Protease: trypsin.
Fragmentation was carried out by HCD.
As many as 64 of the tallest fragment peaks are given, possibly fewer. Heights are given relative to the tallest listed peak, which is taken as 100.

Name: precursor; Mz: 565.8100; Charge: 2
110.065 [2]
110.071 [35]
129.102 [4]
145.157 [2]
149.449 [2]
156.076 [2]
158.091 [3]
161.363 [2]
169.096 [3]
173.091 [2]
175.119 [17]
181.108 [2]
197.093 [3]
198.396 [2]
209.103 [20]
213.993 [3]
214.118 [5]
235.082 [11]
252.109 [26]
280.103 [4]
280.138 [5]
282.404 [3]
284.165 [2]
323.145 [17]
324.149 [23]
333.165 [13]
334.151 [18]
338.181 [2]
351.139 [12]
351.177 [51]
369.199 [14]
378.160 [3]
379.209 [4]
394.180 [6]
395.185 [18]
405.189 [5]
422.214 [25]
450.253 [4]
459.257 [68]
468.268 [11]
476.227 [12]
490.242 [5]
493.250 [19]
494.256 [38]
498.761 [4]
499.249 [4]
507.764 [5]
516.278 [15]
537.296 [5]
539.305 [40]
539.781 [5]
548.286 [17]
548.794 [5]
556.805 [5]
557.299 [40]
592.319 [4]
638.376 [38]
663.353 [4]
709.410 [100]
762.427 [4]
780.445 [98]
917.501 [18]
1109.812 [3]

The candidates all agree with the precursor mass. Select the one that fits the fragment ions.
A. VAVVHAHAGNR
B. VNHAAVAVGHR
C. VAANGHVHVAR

Which one? B, VNHAAVAVGHR. Matched b and y ion counts: 2 for A, 17 for B and 2 for C.

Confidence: fairly high, 90%
Peak assignments: 709.410 -> y7; 780.445 -> y8; 459.257 -> y9 2+; 351.177 -> b3; 557.299 -> p-NH3 2+; 539.305 -> y5; 638.376 -> y6; 110.071 -> immonium H; 252.109 -> int(NH); 422.214 -> b4; 209.103 -> int(HA); 493.250 -> b5; 917.501 -> y9; 334.151 -> b3-NH3; 175.119 -> y1; 323.145 -> int(NHA); 516.278 -> y10 2+; 369.199 -> y3; 333.165 -> b3-H2O; 476.227 -> b5-NH3; 468.268 -> y4; 394.180 -> int(NHAA); 405.189 -> b4-NH3; 280.138 -> int(HAA); 214.118 -> b2; 507.764 -> y10-NH3 2+; 556.805 -> p-H2O 2+; 663.353 -> b7; 592.319 -> b6; 762.427 -> b8; 379.209 -> int(HAAV); 158.091 -> y1-NH3; 197.093 -> b2-NH3; 181.108 -> int(HA-CO)